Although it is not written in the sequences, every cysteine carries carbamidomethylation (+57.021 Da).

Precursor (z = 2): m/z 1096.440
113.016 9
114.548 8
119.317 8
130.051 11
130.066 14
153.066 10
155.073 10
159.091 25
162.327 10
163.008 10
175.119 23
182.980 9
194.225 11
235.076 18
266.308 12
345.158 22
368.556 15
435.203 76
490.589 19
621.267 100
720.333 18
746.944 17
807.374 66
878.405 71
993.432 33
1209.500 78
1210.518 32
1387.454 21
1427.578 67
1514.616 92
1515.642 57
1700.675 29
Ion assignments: y1 +R at 175.12, y3 +ME at 435.20, y5 +AD at 621.27, y6 +V at 720.33, y7 +S at 807.37, y8 +A at 878.41, y9 +D at 993.43, y11 +SE at 1209.50, y13 +SM at 1427.58, y14 +S at 1514.62, y15 +W at 1700.68, b3 +WAS at 345.16, internal SM[Oxidation] at 235.08, imm. W at 159.09
Peptide: WASM[Oxidation]WSSMSEDASVADMER (very strong)
Elemental formula: C90H134N24O34S3 | Calculated mass: 2190.8656 Da | Explained intensity: 72% | Protein match: Protein Mis18-alpha (MIS18A, Q9NYP9) | Location: 48-66 | Stretches of unproven order: W1-S3, S7-M8, S9-E10, A15-D16, M17-E18

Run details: Biological source: Homo sapiens. Protease for the digest: trypsin. Acquired with HCD fragmentation.